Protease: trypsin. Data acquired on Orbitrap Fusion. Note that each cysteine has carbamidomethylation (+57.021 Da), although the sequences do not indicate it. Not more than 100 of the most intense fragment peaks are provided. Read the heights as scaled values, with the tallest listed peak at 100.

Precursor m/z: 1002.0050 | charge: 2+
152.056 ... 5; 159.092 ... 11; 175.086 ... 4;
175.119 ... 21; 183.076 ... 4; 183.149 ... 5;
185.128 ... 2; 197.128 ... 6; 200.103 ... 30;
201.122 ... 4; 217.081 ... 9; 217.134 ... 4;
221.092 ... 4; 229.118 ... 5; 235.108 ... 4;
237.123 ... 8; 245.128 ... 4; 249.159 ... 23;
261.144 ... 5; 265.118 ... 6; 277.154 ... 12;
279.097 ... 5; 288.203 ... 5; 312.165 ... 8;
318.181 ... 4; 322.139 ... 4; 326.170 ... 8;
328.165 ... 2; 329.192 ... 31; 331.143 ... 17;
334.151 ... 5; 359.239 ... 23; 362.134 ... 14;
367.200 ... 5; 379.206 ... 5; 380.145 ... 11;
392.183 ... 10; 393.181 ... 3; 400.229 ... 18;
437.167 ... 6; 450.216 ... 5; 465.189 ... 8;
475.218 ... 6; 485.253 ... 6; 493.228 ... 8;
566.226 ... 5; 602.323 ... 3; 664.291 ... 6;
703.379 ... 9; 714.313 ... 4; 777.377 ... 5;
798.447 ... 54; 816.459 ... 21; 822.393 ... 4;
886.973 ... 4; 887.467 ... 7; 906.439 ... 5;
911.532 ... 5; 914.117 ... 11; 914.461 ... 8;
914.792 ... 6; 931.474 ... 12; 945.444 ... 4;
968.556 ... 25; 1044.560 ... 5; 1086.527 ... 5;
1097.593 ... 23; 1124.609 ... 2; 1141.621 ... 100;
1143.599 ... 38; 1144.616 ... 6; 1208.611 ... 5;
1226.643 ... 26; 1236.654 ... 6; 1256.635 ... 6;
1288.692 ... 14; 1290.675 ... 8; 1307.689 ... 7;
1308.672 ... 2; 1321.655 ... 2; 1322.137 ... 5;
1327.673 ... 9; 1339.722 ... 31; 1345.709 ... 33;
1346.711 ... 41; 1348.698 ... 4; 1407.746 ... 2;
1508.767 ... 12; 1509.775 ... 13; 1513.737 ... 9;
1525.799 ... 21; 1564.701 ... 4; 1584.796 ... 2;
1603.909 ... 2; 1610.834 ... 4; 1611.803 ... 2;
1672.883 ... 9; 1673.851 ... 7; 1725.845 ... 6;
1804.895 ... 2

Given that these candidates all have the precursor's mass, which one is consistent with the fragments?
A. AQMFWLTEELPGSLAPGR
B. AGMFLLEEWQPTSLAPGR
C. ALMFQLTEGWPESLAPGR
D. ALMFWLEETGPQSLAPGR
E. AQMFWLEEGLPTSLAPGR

Answer: E
Ion types: b and y; matched: 11 for A, 4 for B, 4 for C, 4 for D and 15 for E.

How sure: very strong, 99%
Ion assignments: 798.447 -> y(8) | 329.192 -> y(3) | 1339.722 -> y(13) | 200.103 -> b(2) | 1226.643 -> y(12) | 968.556 -> y(10) | 1097.593 -> y(11) | 175.119 -> y(1) | 1525.799 -> y(14) | 400.229 -> y(4) | 331.143 -> b(3) | 1509.775 -> y(14)-NH3 isotope | 1508.767 -> y(14)-NH3 | 159.092 -> immonium W | 1672.883 -> y(15) | 312.165 -> y(3)-NH3 | 664.291 -> b(5) | 777.377 -> b(6) | 911.532 -> y(9) | 183.076 -> b(2)-NH3
Likely interfering peptide: LYDTYGFPLDLTQDALR, charge 2, m/z 1001.00; its peaks: 277.154 -> b(2) | 288.203 -> y(2) | 359.239 -> y(3) | 392.183 -> b(3) | 493.228 -> b(4) | 602.323 -> y(5) | 816.459 -> y(7) | 1141.621 -> y(10) | 1288.692 -> y(11) | 1345.709 -> y(12)